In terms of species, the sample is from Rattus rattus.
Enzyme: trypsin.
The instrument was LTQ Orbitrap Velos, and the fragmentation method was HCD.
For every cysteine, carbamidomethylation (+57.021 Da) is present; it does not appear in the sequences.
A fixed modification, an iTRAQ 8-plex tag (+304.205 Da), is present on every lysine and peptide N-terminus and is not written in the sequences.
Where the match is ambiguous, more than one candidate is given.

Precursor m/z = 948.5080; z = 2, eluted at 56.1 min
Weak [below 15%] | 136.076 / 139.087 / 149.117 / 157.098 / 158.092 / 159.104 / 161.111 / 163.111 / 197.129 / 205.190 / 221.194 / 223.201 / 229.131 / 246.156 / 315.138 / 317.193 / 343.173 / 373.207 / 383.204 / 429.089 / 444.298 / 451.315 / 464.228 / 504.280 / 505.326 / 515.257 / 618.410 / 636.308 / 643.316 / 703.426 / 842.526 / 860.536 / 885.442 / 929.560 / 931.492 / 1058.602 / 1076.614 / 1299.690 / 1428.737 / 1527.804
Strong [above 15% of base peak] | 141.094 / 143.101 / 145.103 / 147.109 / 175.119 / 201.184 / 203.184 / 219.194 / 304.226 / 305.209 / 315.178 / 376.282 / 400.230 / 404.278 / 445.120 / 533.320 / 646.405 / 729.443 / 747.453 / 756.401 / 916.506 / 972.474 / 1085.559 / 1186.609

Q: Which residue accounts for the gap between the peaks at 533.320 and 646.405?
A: The spacing of 113.085 matches leucine or isoleucine (L/I), whose residue mass is 113.084.

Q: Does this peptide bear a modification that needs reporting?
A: Yes, oxidation on M11.

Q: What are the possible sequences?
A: VELTLSELQDM[+15.9949]AAR 0.99

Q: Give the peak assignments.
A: 158.092 [y(1)-NH3] | 175.119 [y(1)] | 229.131 [y(2)-NH3] | 246.156 [y(2)] | 305.209 [tag ion] | 317.193 [y(3)] | 376.282 [a(1)] | 400.230 [y(4)-CH4SO] | 404.278 [b(1)] | 464.228 [y(4)] | 505.326 [a(2)] | 515.257 [y(5)-CH4SO] | 533.320 [b(2)] | 618.410 [a(3)] | 643.316 [y(6)-CH4SO] | 646.405 [b(3)] | 729.443 [b(4)-H2O] | 747.453 [b(4)] | 756.401 [y(7)-CH4SO] | 842.526 [b(5)-H2O] | 860.536 [b(5)] | 885.442 [y(8)-CH4SO] | 916.506 [precursor-CH4SO++] | 929.560 [b(6)-H2O] | 972.474 [y(9)-CH4SO] | 1058.602 [b(7)-H2O] | 1076.614 [b(7)] | 1085.559 [y(10)-CH4SO] | 1186.609 [y(11)-CH4SO] | 1299.690 [y(12)-CH4SO] | 1428.737 [y(13)-CH4SO]

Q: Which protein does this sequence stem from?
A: Protein phosphatase 1, regulatory subunit 13B (Ppp1r13b, A0ABK0LM46, Rattus norvegicus), residues 221 to 234.

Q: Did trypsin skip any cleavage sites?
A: Zero.

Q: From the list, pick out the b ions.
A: b1, b2, b3, b4, b5 and b7.

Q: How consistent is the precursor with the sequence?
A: With a calculated m/z of 948.5061, the error comes to +2.0 ppm.